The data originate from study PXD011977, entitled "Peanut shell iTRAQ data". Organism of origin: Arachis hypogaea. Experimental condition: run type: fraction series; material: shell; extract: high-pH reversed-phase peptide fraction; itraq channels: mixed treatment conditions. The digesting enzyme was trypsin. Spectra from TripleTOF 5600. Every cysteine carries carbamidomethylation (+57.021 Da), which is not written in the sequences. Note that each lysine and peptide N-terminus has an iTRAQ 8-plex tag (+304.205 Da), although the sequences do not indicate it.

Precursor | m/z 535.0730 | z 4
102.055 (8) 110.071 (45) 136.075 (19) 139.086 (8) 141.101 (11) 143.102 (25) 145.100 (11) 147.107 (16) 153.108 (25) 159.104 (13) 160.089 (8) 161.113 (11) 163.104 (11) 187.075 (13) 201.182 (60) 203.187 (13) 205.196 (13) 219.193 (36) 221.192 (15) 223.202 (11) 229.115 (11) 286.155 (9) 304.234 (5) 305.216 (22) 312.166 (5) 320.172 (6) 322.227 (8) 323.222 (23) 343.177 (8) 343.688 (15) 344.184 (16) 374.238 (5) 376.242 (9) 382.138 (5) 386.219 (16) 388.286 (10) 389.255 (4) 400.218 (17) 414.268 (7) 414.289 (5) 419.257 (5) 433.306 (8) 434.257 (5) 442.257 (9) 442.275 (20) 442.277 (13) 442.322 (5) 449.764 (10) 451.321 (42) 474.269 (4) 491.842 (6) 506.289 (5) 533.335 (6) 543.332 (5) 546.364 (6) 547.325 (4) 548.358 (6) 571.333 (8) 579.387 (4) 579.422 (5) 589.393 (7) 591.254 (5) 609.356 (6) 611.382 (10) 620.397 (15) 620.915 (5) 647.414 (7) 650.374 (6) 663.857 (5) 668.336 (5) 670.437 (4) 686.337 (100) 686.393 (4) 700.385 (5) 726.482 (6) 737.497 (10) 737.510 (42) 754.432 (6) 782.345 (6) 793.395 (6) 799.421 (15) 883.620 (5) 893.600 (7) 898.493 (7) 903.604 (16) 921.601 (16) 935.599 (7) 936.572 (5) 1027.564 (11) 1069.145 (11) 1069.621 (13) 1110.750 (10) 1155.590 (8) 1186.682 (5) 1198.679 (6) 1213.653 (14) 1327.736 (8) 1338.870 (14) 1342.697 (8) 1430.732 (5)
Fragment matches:
b3	686.337
imm H	110.071
y1	451.321
cleaved tag	305.216
b1	442.275
b4++	400.218
y5++	620.397
b4	799.421
y6	1338.870
precursor++	1069.145
y4	1110.750
y5-H2O++	611.382
b2++	286.155
b7	1155.590
imm E	102.055
y1-H2O	433.306
a1	414.268
b5	898.493
y3++	491.842
y7++	726.482
y2	883.620
b3-H2O	668.336
y2++	442.322
Top hit: HEDIVEQVKK
Estimated confidence: high
PTMs: only the fixed ones
Formula: C74[13C]21H161N24[15N]3O27
Error: -2.0 ppm
Explained intensity: 33%
Backbone bonds with an ion: 9 of 9
Measured neutral mass: 2136.263 Da
Order taken from the database: none